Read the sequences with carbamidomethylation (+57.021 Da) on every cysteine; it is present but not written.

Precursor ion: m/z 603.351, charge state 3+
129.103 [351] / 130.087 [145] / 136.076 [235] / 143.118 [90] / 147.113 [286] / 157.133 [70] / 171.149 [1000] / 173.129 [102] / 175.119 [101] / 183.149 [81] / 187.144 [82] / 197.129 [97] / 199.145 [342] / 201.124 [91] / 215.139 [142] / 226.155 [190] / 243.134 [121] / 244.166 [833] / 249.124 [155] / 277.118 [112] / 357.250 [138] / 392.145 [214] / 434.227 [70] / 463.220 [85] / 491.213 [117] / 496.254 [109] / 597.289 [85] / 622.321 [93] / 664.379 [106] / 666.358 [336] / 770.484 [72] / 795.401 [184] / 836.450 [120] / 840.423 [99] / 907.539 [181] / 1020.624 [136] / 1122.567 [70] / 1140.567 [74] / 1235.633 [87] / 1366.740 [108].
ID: VVFEDVVLHQATILPK
Probability: 0.90
Modifications: none | Chemical formula: C85H138N20O23 | Matched intensity: 65% | Cleavages seen: 7 of 15 | Residues whose order the peaks leave open: F3-V7, Q10-I13
Annotated peaks: y1-18 129.10, y1-17 130.09, y1 147.11, a2 171.15, int. TI-28 187.14, int. TI-18 197.13, b2 199.15, int. TI 215.14, y2-18 226.16, y2 244.17, int. FE-28 249.12, int. FE 277.12, y3 357.25, int. FED 392.15, int. VFED 491.21, y7 770.48, y8 907.54, y9 1020.62

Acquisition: This sample is of Homo sapiens origin. The sample: material: cell line; strain: OVCAR5. Fragmentation = HCD.